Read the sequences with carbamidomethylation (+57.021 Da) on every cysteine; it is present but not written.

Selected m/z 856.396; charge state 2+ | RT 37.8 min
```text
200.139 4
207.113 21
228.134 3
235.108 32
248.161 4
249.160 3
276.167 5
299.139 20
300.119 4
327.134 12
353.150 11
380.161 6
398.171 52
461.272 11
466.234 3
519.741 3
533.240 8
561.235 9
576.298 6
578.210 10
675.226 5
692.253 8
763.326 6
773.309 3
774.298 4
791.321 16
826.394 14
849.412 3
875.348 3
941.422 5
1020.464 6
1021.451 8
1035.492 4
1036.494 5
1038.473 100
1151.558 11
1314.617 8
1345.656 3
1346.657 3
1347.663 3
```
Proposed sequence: SFYYIPDSYDNVTK
Confidence: firm, 99%
Theoretical neutral mass: 1710.7777 Da | Matched intensity: 80% | Cleavages seen: 9 of 13 | Protein's organism: Flavobacterium johnsoniae | Neutral mass: 1710.777 Da | Order taken from the database: S1-F2, S8-Y9, N11-V12, T13-K14
Peaks accounted for: 207.113: a2, 235.108: b2, 248.161: y2, 299.139: internal YY-CO, 300.119: internal PDS, 327.134: internal YY, 380.161: b3-H2O, 398.171: b3, 461.272: y4, 519.741: y9++, 533.240: a4, 561.235: b4, 576.298: y5, 578.210: internal PDSYD, 692.253: internal PDSYDN, 826.394: y7, 941.422: y8, 1020.464: y9-H2O, 1021.451: y9-NH3, 1038.473: y9, 1151.558: y10, 1314.617: y11

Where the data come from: The sample was sourced from Flavobacterium johnsoniae UW101. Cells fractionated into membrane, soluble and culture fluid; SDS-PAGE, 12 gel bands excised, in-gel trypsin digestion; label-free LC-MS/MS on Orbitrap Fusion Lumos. Sample conditions: strain: UW101; extract: SDS-PAGE gel bands, trypsin digest. The protease here was trypsin. The instrument in this experiment was Orbitrap Fusion Lumos.